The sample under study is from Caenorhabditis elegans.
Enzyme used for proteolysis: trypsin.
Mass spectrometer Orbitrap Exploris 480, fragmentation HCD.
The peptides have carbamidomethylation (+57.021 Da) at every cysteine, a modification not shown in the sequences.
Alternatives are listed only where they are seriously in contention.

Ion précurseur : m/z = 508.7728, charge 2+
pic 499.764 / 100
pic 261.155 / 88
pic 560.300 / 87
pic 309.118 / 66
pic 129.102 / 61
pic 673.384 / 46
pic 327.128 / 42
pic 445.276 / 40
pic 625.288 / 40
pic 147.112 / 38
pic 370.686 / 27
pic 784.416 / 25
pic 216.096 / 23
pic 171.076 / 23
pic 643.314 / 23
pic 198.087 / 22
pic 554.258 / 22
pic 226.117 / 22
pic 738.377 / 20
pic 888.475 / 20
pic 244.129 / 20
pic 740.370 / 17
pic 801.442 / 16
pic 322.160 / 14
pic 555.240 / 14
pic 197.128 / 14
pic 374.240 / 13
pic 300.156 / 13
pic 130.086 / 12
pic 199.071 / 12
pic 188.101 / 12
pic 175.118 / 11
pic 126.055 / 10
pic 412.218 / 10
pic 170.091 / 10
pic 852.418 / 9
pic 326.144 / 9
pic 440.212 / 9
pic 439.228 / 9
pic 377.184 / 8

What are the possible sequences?
QSQIDAINK (99%)

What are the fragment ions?
129.102 -> y1-H2O, 130.086 -> y1-NH3, 147.112 -> y1, 188.101 -> a2, 198.087 -> b2-H2O, 199.071 -> b2-NH3, 216.096 -> b2, 244.129 -> y2-NH3, 261.155 -> y2, 300.156 -> internal IDA, 326.144 -> b3-H2O, 327.128 -> b3-NH3, 374.240 -> y3, 439.228 -> b4-H2O, 440.212 -> b4-NH3, 445.276 -> y4, 499.764 -> parent-H2O++, 554.258 -> b5-H2O, 555.240 -> b5-NH3, 560.300 -> y5, 625.288 -> b6-H2O, 673.384 -> y6, 738.377 -> b7-H2O, 784.416 -> y7-NH3, 801.442 -> y7, 852.418 -> b8-H2O, 888.475 -> y8